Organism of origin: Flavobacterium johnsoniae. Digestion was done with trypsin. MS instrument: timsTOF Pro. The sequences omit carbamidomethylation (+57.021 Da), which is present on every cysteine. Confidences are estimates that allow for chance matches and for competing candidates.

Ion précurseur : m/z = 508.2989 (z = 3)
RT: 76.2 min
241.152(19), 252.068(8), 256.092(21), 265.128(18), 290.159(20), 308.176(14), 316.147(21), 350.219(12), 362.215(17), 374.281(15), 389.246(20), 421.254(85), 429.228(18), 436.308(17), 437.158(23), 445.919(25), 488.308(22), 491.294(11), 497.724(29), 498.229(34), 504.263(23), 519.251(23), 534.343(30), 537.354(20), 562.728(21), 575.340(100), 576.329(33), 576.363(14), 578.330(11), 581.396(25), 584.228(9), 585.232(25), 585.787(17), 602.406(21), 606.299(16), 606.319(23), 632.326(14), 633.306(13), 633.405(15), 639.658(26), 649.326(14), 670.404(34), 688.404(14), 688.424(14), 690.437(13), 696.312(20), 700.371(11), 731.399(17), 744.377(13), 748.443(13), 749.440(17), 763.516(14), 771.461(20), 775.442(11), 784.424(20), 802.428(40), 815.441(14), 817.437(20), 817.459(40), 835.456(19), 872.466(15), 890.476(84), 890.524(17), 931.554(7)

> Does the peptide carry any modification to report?
Yes, deamidation on N7.

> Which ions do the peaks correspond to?
488.308 is y4 | 575.340 is y5 | 688.424 is y6 | 775.442 is y7 | 890.476 is y8 | 308.176 is b3 | 421.254 is b4 | 534.343 is b5 | 633.405 is b6 | 748.443 is b7 | 835.456 is b8 | 670.404 is y6-H2O | 872.466 is y8-H2O | 290.159 is b3-H2O | 731.399 is b7-NH3 | 817.459 is b8-H2O | 350.219 is VHL internal

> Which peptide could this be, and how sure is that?
AVHLIVN(deam)SLSDLLK
Confidence in the match: very strong

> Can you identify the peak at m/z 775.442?
mz=775.442; ion=y7; description=the last 7 residues (SLSDLLK), charge 1+